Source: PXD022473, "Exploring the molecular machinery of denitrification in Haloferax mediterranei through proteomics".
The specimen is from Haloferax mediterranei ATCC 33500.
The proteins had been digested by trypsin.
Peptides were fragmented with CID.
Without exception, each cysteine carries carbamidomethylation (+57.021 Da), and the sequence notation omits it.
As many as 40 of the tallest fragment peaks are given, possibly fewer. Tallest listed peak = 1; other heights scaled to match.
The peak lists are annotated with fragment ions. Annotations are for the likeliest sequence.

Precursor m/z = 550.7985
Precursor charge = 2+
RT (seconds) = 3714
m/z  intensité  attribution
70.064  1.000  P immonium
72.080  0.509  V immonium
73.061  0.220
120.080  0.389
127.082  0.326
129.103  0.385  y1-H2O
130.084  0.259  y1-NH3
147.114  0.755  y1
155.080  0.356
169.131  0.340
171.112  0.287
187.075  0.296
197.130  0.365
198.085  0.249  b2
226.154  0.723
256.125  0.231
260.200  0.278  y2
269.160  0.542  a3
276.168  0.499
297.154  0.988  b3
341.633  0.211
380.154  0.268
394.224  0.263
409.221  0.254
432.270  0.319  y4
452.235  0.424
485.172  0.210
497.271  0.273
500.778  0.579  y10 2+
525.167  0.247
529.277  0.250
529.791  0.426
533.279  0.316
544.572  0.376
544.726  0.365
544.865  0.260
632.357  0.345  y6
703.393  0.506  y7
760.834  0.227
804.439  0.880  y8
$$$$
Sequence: [Carbamyl]-GPVTAAETAIK (confidence 85%)
PTMs: carbamylation on the N-terminus
Molecular formula: C47H81N13O17
Calculated monoisotopic mass: 1099.5873 Da
Precursor mass error: -4.4 ppm
Matched intensity: 47%
Bond coverage: 8 of 10
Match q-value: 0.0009
From protein: Uncharacterized protein (HFX_5226, I3R9Z8)
Residues: 30-40
Organism: Haloferax mediterranei
Measured neutral mass: 1099.582 Da
Stretches of unproven order: A6-E7, T8-A9